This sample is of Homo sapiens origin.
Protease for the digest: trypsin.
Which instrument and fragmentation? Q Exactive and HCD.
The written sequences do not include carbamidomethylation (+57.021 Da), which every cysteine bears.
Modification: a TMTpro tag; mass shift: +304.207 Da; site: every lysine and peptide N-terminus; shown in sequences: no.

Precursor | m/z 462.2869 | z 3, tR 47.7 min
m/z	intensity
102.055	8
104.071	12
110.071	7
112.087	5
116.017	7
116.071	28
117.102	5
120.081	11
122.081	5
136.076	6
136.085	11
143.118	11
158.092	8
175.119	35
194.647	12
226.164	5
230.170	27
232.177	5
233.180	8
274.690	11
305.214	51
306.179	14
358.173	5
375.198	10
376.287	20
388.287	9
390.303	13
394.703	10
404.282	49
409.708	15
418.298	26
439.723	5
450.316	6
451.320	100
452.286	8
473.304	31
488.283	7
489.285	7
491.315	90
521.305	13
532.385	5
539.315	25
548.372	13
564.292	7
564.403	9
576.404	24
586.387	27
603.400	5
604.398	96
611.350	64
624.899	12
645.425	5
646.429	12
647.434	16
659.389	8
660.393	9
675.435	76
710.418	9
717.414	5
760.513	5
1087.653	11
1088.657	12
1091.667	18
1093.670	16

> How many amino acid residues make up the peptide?
Length: 7 residues.

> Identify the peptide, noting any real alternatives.
VSLAVCK
Match probability: 99%

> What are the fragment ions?
451.320 (y1+ +K), 226.164 (y1++), 611.350 (y2+ +C), 306.179 (y2++), 710.418 (y3+ +V), 404.282 (b1+ +V), 491.315 (b2+ +S), 604.398 (b3+ +L), 675.435 (b4+ +A), 473.304 (b2-H2O+), 586.387 (b3-H2O+), 376.287 (a1+), 576.404 (a3+), 305.214 (intact tag)

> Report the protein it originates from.
Gamma-enolase (ENO2, P09104), residues 114 to 120; it is shared, with other genes numbering 2.

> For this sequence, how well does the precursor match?
The theoretical value, m/z 462.2874, yields a relative error of -1.2 ppm.

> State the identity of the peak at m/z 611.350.
The peak at m/z 611.350 is assigned to y2+, which represents the last 2 residues (CK), charge 1+.